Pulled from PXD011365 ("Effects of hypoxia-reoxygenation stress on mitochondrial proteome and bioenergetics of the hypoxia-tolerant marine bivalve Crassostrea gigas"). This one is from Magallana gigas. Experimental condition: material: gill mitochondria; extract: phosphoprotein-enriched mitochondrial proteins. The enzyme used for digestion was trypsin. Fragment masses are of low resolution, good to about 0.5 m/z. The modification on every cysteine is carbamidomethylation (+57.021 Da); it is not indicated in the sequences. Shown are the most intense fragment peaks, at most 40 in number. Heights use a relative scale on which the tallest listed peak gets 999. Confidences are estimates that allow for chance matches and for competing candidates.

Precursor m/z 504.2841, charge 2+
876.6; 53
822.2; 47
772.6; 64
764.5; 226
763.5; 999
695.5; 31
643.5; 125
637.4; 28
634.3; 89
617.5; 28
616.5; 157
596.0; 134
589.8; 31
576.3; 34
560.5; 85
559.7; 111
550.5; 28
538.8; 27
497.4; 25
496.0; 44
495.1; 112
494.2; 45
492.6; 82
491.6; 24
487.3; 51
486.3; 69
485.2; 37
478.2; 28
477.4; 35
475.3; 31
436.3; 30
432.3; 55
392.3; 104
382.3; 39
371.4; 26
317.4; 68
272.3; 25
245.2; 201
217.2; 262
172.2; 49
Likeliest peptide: MIFLADLGK (firm)
Modifications: none; Calculated monoisotopic mass: 1006.5521 Da; Mass error: +1.5 ppm; Cleavages seen: 5 of 8; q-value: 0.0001
Fragment annotation: 763.5 y7 | 217.2 a2 | 764.5 y7 isotope | 245.2 b2 | 616.5 y6 | 392.3 b3 | 486.3 y5-NH3 | 317.4 y3 | 432.3 y4 | 876.6 y8 | 382.3 y7++ | 477.4 a4 | 576.3 b5 | 617.5 y6 isotope